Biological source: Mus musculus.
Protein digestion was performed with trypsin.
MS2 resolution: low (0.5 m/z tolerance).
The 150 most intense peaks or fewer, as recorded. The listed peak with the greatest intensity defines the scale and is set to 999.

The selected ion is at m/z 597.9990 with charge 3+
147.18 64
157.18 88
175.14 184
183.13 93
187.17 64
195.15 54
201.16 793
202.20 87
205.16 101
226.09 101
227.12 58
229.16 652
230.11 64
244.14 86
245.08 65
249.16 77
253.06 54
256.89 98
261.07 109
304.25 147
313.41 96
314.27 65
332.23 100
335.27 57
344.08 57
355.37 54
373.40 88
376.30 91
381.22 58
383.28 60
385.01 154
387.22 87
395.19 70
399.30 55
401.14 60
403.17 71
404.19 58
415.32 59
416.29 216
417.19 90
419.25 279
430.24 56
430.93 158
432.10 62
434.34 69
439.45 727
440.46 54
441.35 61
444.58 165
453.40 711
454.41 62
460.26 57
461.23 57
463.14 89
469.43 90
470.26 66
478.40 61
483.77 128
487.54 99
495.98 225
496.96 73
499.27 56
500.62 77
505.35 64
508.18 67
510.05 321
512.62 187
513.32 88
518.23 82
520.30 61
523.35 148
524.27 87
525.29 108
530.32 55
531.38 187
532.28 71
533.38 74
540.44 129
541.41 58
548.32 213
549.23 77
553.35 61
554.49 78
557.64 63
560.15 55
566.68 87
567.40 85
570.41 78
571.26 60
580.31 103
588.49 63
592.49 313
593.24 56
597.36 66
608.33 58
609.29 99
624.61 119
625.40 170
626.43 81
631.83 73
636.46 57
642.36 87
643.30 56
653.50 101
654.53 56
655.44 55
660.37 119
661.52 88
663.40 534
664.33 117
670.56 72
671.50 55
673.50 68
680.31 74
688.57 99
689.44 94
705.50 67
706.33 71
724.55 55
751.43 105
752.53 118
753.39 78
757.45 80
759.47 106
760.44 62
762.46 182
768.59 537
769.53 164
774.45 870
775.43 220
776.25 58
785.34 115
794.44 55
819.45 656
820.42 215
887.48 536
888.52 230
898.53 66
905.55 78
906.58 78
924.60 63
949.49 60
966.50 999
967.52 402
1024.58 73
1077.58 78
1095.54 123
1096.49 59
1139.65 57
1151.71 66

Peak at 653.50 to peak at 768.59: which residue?
The two peaks differ by 115.09; this matches aspartate (D), residue mass 115.03.

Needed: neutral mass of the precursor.
The neutral mass is 1790.975 Da, from (m/z − 1.00728) × 3.

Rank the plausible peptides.
RKALAIDHLNEDQLR (very strong, 99%)

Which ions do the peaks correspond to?
mz,ion
774.45,y6
453.40,b8 2+
768.59,b7
887.48,y7
510.05,b9 2+
888.52,y7 isotope
775.43,y6 isotope
416.29,y3
531.38,y4
175.14,y1
444.58,y7 2+ or b8-H2O 2+
769.53,b7 isotope
385.01,b7 2+
523.35,b5-NH3
540.44,b5
660.37,y5
653.50,b6
469.43,b4
157.18,y1-H2O
642.36,y5-H2O
570.41,y9 2+
905.55,b8
1024.58,y8
532.28,y4 isotope
541.41,b5 isotope
636.46,b6-NH3
1139.65,y9
654.53,b6 isotope
399.30,y3-NH3

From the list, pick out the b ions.
b4, b5, b6, b7, b8 and b9.